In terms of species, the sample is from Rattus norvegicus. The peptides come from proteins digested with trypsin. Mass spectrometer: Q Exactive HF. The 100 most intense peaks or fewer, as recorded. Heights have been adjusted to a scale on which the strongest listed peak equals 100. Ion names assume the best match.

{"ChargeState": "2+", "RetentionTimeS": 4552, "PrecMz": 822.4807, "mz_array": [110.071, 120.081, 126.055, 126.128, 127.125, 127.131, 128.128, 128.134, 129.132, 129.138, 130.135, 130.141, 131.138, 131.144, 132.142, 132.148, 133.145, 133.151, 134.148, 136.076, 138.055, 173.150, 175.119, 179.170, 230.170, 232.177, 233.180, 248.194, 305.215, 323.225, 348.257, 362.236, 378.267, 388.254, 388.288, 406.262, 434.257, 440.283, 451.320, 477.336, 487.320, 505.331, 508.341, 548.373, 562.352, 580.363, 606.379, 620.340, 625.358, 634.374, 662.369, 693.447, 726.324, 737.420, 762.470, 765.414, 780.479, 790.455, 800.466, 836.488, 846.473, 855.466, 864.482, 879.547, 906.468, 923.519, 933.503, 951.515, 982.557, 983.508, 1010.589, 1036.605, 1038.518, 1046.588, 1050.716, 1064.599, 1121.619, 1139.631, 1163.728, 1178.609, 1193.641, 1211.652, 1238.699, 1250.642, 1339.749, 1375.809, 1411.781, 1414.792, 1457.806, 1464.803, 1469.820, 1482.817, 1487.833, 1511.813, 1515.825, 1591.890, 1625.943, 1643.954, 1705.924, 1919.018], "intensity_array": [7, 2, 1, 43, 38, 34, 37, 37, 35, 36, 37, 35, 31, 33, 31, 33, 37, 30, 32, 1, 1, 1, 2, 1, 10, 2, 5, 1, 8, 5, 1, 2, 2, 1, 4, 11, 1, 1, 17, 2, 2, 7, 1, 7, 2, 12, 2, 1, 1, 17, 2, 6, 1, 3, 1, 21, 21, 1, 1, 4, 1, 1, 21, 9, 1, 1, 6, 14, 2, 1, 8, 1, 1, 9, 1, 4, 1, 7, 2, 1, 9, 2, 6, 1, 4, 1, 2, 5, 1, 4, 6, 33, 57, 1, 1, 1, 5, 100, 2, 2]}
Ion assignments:
y1 451.32
y2 580.36
y3 693.45
y4 780.48
y5 879.55
y6 1010.59
y7 1139.63
y8 1238.70
b1 406.26
b2 505.33
b3 634.37
b4 765.41
b5 864.48
b6 951.52
b7 1064.60
b8 1193.64
y2-H2O 562.35
y4-H2O 762.47
y7-H2O 1121.62
b2-H2O 487.32
b5-H2O 846.47
b6-H2O 933.50
b7-H2O 1046.59
a1 378.27
a2 477.34
a3 606.38
a4 737.42
a5 836.49
a6 923.52
a7 1036.61
precursor 1643.95
intact tag 305.22
reporter ion 126.13
reporter ion 127.13
reporter ion 127.13
reporter ion 128.13
reporter ion 128.13
reporter ion 129.13
reporter ion 129.14
reporter ion 130.14
reporter ion 130.14
reporter ion 131.14
reporter ion 131.14
reporter ion 132.14
reporter ion 132.15
reporter ion 133.15
reporter ion 133.15
reporter ion 134.15
Sequences that fit:
1) [+304.2071]-TVEMVSIEK[+304.2071]: 0.99
Theoretical neutral mass: 1642.9461 Da | Precursor error: +0.5 ppm | Matched intensity: 82% | Bonds covered: 8 of 8 | From protein: Calmodulin-regulated spectrin-associated protein 2 (Camsap2, D4AEC2) | Protein's organism: Rattus norvegicus | Neutral mass: 1642.947 Da | Termini: one end was not made by the enzyme | Residues whose order the peaks leave open: none